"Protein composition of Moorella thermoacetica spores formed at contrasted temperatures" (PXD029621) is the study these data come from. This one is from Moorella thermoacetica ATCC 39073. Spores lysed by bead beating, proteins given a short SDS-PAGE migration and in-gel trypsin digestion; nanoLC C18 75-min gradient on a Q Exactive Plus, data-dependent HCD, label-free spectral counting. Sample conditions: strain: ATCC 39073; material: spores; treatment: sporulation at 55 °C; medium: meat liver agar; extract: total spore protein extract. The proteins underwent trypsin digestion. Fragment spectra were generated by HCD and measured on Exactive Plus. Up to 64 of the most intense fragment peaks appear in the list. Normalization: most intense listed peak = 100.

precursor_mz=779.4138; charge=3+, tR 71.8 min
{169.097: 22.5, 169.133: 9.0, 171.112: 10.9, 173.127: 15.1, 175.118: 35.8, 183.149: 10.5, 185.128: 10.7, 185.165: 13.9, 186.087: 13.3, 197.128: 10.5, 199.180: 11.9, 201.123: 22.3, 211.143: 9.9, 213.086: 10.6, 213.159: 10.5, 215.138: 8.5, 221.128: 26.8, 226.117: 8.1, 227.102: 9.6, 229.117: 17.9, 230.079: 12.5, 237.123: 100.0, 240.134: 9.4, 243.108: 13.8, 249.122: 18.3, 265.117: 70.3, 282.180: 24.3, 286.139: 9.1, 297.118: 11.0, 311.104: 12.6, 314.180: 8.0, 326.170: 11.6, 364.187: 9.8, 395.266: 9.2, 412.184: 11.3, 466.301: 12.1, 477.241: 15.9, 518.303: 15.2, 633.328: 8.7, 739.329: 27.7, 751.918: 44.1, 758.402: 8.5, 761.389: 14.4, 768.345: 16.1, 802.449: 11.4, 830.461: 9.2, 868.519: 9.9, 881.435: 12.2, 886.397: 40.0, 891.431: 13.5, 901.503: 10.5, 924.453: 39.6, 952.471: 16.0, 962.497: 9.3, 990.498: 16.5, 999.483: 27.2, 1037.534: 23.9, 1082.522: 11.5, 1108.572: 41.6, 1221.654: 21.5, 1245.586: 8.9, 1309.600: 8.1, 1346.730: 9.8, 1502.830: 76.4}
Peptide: no reliable match
Precursor neutral mass: 2335.220 Da